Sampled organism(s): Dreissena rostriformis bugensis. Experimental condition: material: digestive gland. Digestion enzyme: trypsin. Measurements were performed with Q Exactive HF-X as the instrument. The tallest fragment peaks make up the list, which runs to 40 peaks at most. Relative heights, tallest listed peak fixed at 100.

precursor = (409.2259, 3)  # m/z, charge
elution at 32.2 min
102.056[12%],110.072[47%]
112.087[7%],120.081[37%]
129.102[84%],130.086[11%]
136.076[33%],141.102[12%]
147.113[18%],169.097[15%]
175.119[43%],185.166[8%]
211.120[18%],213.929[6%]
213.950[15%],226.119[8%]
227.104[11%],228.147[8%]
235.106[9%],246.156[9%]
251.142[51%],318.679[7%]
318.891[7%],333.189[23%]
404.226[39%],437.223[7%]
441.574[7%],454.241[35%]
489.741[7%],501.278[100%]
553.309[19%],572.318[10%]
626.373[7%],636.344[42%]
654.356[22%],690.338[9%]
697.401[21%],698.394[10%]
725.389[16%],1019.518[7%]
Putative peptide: ARPEVTAPASAR
Conf.: high
Alternative assignments: none
Modifications: none; Molecular formula: C51H88N18O17; Calculated mass: 1224.6575 Da; Order not fixed by the main ion series: A1-R2, P3-E4
Identified fragments:
501.278 → y5
251.142 → y5++
175.119 → y1
636.344 → b6-H2O
404.226 → y4
454.241 → b4
333.189 → y3
654.356 → b6
697.401 → a7
553.309 → b5
211.120 → b2-NH3
725.389 → b7
169.097 → AP internal
141.102 → AP-CO internal
102.056 → imm. E
227.104 → PE internal
572.318 → y6
246.156 → y2
228.147 → b2
112.087 → imm. R-NH3
318.679 → b6-H2O++